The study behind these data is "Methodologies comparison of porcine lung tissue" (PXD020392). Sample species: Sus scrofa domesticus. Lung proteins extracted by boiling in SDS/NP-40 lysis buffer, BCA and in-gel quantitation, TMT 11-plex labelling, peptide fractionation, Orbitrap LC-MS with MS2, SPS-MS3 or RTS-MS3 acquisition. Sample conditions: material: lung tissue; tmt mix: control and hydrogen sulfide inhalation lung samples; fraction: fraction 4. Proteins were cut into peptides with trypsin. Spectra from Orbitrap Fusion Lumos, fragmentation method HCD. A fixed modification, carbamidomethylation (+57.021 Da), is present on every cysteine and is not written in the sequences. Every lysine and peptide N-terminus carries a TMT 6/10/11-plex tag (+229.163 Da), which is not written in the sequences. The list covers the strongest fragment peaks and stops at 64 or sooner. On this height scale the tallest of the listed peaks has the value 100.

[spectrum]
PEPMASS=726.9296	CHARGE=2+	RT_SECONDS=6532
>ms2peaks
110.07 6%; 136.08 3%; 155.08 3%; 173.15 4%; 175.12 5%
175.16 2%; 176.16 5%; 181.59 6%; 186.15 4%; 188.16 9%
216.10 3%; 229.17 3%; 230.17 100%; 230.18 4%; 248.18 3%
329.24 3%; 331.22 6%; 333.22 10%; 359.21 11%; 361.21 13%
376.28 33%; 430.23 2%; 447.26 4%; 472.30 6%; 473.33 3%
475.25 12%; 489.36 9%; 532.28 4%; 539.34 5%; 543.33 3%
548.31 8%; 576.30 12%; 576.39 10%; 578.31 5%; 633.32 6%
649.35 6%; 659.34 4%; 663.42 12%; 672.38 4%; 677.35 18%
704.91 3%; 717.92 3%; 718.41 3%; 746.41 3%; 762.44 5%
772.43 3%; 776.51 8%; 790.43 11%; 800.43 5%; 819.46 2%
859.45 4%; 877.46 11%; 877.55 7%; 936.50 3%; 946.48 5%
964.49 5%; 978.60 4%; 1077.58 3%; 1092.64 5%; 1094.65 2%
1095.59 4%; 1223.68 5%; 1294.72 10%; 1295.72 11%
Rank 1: MNTTLSSLK - 99%
Calculated monoisotopic mass: 1451.8423 Da; Precursor mass error: +1.6 ppm; Matched intensity: 67%; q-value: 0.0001; Protein: Phospholipase A2 (PLA2G4A, A0A8D1KED7); Protein positions: 308-316; Protein's organism: Sus scrofa; Observed mass: 1451.845 Da; Residues the ladder does not order: none
Matched peaks: 376.28 = y1, 489.36 = y2, 576.39 = y3, 663.42 = y4, 776.51 = y5, 877.55 = y6, 978.60 = y7, 1092.64 = y8, 361.21 = b1, 475.25 = b2, 576.30 = b3, 677.35 = b4, 790.43 = b5, 877.46 = b6, 964.49 = b7, 1077.58 = b8, 659.34 = b4-H2O, 859.45 = b6-H2O, 946.48 = b7-H2O, 333.22 = a1, 447.26 = a2, 548.31 = a3, 649.35 = a4, 762.44 = a5, 936.50 = a7, 717.92 = prec-H2O 2+, 718.41 = prec-NH3 2+, 216.10 = int. NT, 430.23 = int. NTTL, 230.17 = intact tag